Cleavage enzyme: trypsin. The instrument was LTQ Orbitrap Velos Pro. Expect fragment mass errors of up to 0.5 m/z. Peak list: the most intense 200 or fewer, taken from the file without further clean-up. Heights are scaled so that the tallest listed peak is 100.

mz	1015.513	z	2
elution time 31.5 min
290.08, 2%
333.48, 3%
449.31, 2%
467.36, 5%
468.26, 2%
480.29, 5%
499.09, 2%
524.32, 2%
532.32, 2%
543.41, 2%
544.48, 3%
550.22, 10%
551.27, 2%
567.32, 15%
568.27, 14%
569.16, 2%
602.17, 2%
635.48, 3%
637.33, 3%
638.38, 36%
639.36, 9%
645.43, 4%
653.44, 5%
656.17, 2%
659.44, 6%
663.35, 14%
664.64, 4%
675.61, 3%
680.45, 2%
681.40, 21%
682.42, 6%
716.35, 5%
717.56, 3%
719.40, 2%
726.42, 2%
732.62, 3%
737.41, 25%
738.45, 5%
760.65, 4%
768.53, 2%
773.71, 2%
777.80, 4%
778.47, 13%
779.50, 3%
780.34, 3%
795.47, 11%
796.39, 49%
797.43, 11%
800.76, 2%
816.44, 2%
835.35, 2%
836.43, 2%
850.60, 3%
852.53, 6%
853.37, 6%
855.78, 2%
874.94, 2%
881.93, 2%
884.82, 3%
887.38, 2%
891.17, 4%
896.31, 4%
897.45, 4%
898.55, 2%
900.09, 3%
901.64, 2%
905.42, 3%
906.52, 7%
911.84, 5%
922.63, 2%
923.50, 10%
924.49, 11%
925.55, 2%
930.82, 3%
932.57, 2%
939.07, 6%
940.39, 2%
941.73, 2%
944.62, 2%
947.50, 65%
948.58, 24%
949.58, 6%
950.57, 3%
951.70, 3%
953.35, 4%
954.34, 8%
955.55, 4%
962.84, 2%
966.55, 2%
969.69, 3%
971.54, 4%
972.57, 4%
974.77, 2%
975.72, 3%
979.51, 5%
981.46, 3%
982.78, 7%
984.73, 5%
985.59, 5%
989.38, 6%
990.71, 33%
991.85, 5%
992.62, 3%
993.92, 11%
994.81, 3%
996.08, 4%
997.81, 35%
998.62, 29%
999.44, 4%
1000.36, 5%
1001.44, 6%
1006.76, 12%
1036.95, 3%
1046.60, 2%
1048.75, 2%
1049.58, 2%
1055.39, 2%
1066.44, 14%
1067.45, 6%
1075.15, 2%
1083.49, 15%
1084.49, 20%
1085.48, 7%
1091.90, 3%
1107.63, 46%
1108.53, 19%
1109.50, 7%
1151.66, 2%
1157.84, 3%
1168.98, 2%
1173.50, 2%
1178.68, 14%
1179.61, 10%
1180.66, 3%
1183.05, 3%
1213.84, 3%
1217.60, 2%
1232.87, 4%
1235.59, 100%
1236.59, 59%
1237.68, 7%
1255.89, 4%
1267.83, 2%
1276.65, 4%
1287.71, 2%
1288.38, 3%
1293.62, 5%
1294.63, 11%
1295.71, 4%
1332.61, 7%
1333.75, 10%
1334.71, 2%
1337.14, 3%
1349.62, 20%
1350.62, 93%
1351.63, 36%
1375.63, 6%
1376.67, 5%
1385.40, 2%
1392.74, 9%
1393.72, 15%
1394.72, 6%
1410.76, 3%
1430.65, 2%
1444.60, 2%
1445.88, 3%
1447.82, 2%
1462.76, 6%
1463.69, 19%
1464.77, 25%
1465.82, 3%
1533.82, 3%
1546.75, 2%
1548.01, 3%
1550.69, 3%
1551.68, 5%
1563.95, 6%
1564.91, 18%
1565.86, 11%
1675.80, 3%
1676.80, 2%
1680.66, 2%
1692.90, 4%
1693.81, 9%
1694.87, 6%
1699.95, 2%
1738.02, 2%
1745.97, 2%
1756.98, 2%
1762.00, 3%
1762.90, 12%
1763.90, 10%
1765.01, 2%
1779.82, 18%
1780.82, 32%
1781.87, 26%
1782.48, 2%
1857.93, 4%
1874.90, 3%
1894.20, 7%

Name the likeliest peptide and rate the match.
HLSETLNGAC[Carbamidomethyl]PIVASFGTR (firm, 99%)

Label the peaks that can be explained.
- b4-H2O, 449.31
- b4, 467.36
- b4 isotope, 468.26
- y4, 480.29
- b5-H2O or y5-NH3, 550.22
- y5, 567.32
- b5, 568.27
- b5 isotope, 569.16
- y6, 638.38
- y6 isotope, 639.36
- a6, 653.44
- b6-H2O, 663.35
- b6, 681.40
- b6 isotope, 682.42
- y7, 737.41
- y7 isotope, 738.45
- b7-NH3, 778.47
- b7-NH3 isotope, 779.50
- b7, 795.47
- b8-NH3, 835.35
- y8, 850.60
- b8, 852.53
- b9-H2O, 905.42
- b9-NH3, 906.52
- b9, 923.50
- y9, 947.50
- y9 isotope, 948.58
- prec-H2O++, 1006.76
- b10-NH3, 1066.44
- b10-NH3 isotope, 1067.45
- b10, 1083.49
- y10, 1107.63
- y10 isotope, 1108.53
- y11, 1178.68
- y11 isotope, 1179.61
- y12-H2O, 1217.60
- y12, 1235.59
- y12 isotope, 1236.59
- b12-NH3, 1276.65
- b12, 1293.62
- y13-NH3, 1332.61
- y13, 1349.62
- b13-NH3, 1375.63
- b13-NH3 isotope, 1376.67
- b13, 1392.74
- y14, 1462.76
- b14, 1463.69
- b15-NH3, 1533.82
- y15-NH3, 1546.75
- b15, 1550.69
- y16-NH3, 1675.80
- y16-NH3 isotope, 1676.80
- y16, 1692.90
- y17-NH3, 1762.90
- y17-NH3 isotope, 1763.90
- y17, 1779.82
- y18-H2O, 1874.90

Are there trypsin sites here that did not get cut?
None were missed.

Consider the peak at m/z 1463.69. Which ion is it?
That's b14 at m/z 1463.69, in other words the first 14 residues (HLSETLNGACPIVA), charge 1+.

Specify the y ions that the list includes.
y4, y5, y6, y7, y8, y9, y10, y11, y12, y13, y14, y16 and y17.

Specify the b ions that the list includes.
b4, b5, b6, b7, b8, b9, b10, b12, b13, b14 and b15.